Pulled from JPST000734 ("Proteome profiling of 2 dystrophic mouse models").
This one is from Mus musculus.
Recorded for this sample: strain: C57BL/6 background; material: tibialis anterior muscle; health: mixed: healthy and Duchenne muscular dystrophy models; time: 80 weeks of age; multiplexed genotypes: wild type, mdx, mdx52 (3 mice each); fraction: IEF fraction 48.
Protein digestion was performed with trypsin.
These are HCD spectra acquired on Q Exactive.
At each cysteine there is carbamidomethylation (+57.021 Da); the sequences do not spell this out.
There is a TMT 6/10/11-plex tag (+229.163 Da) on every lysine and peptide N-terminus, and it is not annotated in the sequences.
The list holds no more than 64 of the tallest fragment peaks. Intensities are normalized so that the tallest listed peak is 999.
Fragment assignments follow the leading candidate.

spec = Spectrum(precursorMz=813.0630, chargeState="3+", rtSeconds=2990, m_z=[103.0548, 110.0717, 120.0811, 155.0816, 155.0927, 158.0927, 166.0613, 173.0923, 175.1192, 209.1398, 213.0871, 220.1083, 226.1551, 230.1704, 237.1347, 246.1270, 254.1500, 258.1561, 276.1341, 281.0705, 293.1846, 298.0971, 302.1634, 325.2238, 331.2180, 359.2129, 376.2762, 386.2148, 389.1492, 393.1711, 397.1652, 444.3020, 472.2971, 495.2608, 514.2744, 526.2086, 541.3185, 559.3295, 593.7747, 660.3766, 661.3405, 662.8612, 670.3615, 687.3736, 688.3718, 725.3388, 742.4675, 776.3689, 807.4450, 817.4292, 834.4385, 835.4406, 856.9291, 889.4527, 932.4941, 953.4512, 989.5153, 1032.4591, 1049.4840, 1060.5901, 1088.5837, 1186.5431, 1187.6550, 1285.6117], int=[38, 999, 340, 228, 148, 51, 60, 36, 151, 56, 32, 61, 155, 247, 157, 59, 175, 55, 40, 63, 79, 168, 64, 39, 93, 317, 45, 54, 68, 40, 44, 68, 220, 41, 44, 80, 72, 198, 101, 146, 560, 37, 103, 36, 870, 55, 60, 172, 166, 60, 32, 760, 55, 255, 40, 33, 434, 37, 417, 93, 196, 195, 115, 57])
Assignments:
immonium H	110.0717
immonium F	120.0811
internal-PG	155.0816
y1-NH3	158.0927
y1	175.1192
internal-VH-CO	209.1398
cleaved tag	230.1704
internal-VH	237.1347
internal-PGV	254.1500
y2-CH4SO	258.1561
internal-FQ	276.1341
internal-HC	298.0971
a1	331.2180
b1	359.2129
y3-CH4SO	386.2148
internal-CLD	389.1492
internal-VHC	397.1652
a2	444.3020
b2	472.2971
y4-CH4SO	514.2744
internal-HCLD	526.2086
b3-H2O	541.3185
b3	559.3295
a4	660.3766
y5-CH4SO	661.3405
b10^2+	662.8612
b4-H2O	670.3615
b4	688.3718
y5	725.3388
y6-CH4SO	776.3689
a5	807.4450
b5-H2O	817.4292
b5	835.4406
b13^2+	856.9291
y7-CH4SO	889.4527
b6	932.4941
y7	953.4512
b7	989.5153
y8-CH4SO	1049.4840
a8	1060.5901
b8	1088.5837
y9-CH4SO	1186.5431
b9	1187.6550
y10-CH4SO	1285.6117
Top hit: EISEFPGVVHCLDFQQM(ox)R
Match probability: 90%
Calculated monoisotopic mass: 2436.1769 Da
Explained intensity: 88%
Bond coverage: 13 of 17
Organism: Mus musculus
Stretches of unproven order: L12-D13, F14-M17